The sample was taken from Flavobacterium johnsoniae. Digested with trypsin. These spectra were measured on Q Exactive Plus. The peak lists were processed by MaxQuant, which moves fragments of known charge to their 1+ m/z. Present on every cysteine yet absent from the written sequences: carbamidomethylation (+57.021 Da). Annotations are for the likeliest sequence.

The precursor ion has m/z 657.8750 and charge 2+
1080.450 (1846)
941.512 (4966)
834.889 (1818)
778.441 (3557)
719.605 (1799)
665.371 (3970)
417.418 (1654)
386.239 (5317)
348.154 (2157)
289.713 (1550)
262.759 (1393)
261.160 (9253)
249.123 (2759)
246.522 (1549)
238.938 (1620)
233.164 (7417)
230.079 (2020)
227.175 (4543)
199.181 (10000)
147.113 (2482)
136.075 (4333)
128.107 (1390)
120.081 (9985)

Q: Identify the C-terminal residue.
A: It is lysine (K).

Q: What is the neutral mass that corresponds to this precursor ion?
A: With 1.00728 as the proton mass, (m/z − 1.00728) × 2 = 1313.735 Da.

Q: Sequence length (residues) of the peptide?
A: 11 residues long.

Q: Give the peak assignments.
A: 147.113 y1 | 665.371 y6 | 941.512 y8 | 261.160 b2 | 778.441 b7 | 233.164 a2 | 120.081 imm F | 136.075 imm Y

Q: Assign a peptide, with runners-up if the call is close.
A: LFLYLGAINYK
Match probability: 0.98

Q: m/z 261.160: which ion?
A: The annotation at m/z 261.160 is b2, which stands for the first 2 residues (LF), charge 1+.

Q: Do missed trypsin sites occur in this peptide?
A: Missed sites: 0.

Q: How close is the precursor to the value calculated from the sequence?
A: Error -2.2 ppm vs. calculated m/z 657.8765.